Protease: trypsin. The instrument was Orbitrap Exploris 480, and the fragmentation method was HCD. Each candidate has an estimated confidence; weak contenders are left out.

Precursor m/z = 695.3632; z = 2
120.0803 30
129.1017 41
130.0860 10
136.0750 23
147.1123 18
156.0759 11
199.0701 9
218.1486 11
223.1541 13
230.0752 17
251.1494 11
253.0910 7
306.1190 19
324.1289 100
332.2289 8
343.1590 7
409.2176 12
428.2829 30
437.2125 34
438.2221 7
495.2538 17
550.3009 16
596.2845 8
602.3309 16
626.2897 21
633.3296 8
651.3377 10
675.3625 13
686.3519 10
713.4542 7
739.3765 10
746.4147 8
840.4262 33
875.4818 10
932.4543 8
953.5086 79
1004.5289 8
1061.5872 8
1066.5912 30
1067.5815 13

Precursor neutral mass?
A neutral mass of 1388.712 Da follows from (m/z − 1.00728) × 2.

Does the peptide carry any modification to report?
Negative.

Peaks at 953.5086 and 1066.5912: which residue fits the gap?
The separation is 113.0826, consistent with leucine or isoleucine (L/I) at residue mass 113.0841.

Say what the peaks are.
129.10 y1-H2O, 130.09 y1-NH3, 136.08 immonium Y, 147.11 y1, 218.15 y2, 223.15 HI-CO internal, 251.15 HI internal, 253.09 DH internal, 306.12 b3-H2O, 324.13 b3, 409.22 a4, 437.21 b4, 495.25 y5, 550.30 b5, 602.33 y11++, 626.29 y6, 633.33 b6-H2O, 651.34 b6, 686.35 precursor-H2O++, 739.38 y7, 746.41 b7-H2O, 840.43 y8, 953.51 y9, 1066.59 y10

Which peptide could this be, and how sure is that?
ADHILTIMGGYAK
Estimated probability: 99%

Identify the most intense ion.
m/z 324.1289 = b3; the first 3 residues (ADH), charge 1+.

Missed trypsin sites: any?
Missed sites: 0.